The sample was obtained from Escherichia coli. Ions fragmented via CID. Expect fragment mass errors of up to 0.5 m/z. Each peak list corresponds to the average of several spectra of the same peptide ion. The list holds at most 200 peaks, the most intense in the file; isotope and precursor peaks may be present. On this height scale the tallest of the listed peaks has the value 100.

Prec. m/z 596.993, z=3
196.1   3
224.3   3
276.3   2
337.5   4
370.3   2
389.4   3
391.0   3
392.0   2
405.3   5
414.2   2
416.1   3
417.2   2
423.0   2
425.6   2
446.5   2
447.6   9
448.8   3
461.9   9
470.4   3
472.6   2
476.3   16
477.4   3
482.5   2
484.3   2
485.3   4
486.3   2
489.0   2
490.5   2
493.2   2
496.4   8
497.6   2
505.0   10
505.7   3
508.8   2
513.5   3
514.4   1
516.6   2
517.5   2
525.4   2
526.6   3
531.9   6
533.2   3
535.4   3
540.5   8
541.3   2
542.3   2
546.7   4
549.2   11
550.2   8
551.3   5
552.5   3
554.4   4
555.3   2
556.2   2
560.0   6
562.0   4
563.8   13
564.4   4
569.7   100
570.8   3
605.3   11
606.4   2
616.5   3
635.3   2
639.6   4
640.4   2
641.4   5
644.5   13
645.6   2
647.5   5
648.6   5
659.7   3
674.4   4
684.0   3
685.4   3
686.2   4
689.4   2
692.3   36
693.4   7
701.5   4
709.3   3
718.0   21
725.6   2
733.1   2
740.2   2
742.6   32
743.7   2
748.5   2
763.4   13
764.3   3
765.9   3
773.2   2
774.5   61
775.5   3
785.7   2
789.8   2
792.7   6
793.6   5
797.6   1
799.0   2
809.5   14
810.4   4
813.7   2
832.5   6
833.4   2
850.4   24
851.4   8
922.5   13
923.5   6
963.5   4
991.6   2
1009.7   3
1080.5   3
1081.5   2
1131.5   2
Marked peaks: 774.5 y14++, 692.3 y6, 850.4 y8, 718.0 y13++, 476.3 y4, 809.5 b7-NH3, 763.4 y7, 922.5 b8-NH3, 644.5 y12++, 549.2 b10++, 605.3 y5, 505.0 b9-H2O++, 851.4 y8 13C, 693.4 y6 13C, 923.5 b8-NH3 13C, 810.4 b7-NH3 13C, 963.5 y9, 764.3 y7 13C, 477.4 y4 13C, 1131.5 y11, 606.4 y5 13C
Assignment: QLLM[+15.9949]RPAISASESITR
Probability: 0.99
PTMs: oxidation on M4
Explained intensity: 40%
Bonds covered: 10 of 15
Stretches of unproven order: Q1-L2, P6-A7, S13-R16